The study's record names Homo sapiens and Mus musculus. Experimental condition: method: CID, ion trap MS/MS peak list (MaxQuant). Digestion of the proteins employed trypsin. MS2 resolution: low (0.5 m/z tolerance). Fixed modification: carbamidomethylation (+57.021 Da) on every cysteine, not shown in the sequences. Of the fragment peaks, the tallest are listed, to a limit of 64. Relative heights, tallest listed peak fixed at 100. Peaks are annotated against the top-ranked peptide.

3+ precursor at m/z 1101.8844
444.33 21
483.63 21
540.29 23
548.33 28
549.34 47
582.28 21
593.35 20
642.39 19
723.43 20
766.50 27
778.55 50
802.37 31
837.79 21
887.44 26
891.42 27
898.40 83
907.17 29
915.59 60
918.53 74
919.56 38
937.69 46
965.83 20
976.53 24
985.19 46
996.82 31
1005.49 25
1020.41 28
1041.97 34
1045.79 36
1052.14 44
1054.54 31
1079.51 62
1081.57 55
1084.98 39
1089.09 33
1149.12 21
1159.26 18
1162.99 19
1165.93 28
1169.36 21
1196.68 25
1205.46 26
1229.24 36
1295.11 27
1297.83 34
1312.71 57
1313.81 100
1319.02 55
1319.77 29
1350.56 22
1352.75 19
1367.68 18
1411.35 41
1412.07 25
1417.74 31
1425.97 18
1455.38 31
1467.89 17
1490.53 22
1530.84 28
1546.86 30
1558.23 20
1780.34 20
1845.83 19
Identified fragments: y6+ = 766.50; y9++ +PAY = 549.34; y10+ +V = 1196.68; y11+ +T = 1297.83; y18++ = 996.82; y21++ +LGY = 1162.99; b11+ = 1312.71; b19++ = 1054.54; y16++ or b16++ = 898.40
Candidate peptides:
- [+43.0058]-MKEIAEAYLGYPVTNAVITVPAYFNDSQR - 40%
Observed mass: 3302.631 Da